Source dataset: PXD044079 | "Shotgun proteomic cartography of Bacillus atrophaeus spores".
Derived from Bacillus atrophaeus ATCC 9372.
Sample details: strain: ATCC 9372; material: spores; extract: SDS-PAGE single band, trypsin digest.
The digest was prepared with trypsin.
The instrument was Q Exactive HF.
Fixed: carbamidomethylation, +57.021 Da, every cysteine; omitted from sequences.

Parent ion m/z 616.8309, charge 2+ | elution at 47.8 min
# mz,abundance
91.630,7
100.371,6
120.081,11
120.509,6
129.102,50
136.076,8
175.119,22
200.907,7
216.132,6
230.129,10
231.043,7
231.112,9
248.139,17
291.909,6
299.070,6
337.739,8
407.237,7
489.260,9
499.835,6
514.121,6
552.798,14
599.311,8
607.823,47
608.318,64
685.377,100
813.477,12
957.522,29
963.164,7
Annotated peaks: 175.119 [y1 +R], 489.260 [y3 +WQ], 685.377 [y5 +PV], 813.477 [y6 +K], 407.237 [y6^2], 957.522 [y8 +GS], 552.798 [y9^2 +F], 248.139 [a2], 607.823 [precursor-H2O^2], 608.318 [precursor-NH3^2], 216.132 [int(SK)], 120.081 [Imm-F]
Top hit: QFGSKPVWQR (99%)
PTMs: none
Formula: C57H85N17O14
Calculated mass: 1231.6462 Da
Backbone bonds with an ion: 6 of 9
Species: Bacillus atrophaeus